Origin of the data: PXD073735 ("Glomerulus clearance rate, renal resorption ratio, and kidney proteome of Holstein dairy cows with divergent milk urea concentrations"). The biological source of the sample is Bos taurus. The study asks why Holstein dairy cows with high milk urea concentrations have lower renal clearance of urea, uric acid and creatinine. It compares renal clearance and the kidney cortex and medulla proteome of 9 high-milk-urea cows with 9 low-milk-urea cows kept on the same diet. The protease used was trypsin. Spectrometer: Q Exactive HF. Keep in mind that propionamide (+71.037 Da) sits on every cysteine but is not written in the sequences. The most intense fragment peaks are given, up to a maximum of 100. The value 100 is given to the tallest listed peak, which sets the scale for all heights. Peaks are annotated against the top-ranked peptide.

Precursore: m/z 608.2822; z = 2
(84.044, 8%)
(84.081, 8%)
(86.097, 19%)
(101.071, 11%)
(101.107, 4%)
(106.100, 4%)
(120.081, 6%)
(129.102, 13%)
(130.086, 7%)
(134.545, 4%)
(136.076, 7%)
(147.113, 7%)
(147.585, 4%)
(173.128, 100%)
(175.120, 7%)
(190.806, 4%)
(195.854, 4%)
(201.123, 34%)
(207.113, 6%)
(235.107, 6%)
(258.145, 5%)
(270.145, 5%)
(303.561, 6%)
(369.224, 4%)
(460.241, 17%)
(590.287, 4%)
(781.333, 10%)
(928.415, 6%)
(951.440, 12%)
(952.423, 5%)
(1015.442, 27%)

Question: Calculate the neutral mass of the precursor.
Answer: Using (m/z − 1.00728) × 2, the mass is 1214.550 Da.

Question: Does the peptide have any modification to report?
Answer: Yes, the peptide is modified: oxidation on M7.

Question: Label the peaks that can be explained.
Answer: 84.044 = immonium E-H2O; 84.081 = immonium K-NH3; 101.107 = immonium K; 120.081 = immonium F; 129.102 = y1-H2O; 130.086 = y1-NH3; 147.113 = y1; 173.128 = a2; 201.123 = b2; 207.113 = int(SF-CO); 235.107 = int(SF); 258.145 = y2-H2O; 270.145 = b3-H2O; 460.241 = y4; 781.333 = y7; 928.415 = y8; 951.440 = y9-CH4SO; 1015.442 = y9

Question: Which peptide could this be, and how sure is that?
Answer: TVSFSSM(+15.99)PSEK
Confidence: 99%
Competing matches: nothing close

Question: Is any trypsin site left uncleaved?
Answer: Zero missed sites.

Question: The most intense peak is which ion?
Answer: m/z 173.128 is labelled a2, which refers to the first 2 residues (TV), charge 1+, minus CO.

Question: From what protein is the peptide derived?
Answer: Phosphoinositide phospholipase C (PLCL1, A0A3Q1MTC3), residues 82 to 92.